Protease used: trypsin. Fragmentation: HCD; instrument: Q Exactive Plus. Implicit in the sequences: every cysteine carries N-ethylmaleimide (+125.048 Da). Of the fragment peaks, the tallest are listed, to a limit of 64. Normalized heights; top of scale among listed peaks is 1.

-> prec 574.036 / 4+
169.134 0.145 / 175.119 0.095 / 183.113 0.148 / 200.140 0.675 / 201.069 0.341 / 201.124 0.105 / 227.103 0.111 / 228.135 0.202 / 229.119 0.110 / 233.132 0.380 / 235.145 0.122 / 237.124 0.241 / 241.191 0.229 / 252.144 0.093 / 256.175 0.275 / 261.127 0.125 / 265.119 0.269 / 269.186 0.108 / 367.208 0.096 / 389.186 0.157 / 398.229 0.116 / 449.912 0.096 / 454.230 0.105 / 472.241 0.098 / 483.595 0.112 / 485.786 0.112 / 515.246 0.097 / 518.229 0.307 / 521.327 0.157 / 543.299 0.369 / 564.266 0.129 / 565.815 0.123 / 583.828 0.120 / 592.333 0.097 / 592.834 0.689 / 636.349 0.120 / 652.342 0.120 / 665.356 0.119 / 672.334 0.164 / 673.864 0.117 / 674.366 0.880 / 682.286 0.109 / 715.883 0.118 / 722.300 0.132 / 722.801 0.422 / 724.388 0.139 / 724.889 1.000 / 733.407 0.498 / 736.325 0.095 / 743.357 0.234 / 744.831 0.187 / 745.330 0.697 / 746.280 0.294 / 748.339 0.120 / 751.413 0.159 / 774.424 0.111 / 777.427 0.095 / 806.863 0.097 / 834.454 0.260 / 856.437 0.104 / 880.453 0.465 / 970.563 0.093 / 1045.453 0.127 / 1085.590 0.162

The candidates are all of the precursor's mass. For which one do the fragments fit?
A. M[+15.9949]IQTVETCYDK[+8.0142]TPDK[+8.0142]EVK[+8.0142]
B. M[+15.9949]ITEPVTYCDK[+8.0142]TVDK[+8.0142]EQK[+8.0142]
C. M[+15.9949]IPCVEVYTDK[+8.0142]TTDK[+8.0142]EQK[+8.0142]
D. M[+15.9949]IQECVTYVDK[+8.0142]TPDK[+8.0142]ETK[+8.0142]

The answer is D, M[+15.9949]IQECVTYVDK[+8.0142]TPDK[+8.0142]ETK[+8.0142]. Per candidate, the matched b and y ions number 2 for A, 1 for B, 1 for C and 20 for D.

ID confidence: high
Peak labels:
183.113 int. VT-H2O
201.124 int. VT
233.132 a2+
237.124 int. TY-CO
252.144 int. DK[+8.0142]
256.175 y2+
261.127 b2+
265.119 int. TY
367.208 y6++
389.186 b3+
449.912 y11+++
454.230 b4-CH4SO+
483.595 y12+++
485.786 y8++
518.229 b4+
521.327 y4+
543.299 y9++
583.828 y10-H2O++
592.834 y10++
636.349 y5+
665.356 y11-H2O++
674.366 y11++
682.286 b5-CH4SO+
715.883 y12-H2O++
724.889 y12++
733.407 y6+
746.280 b5+
774.424 y13++
834.454 y7+
970.563 y8+
1085.590 y9+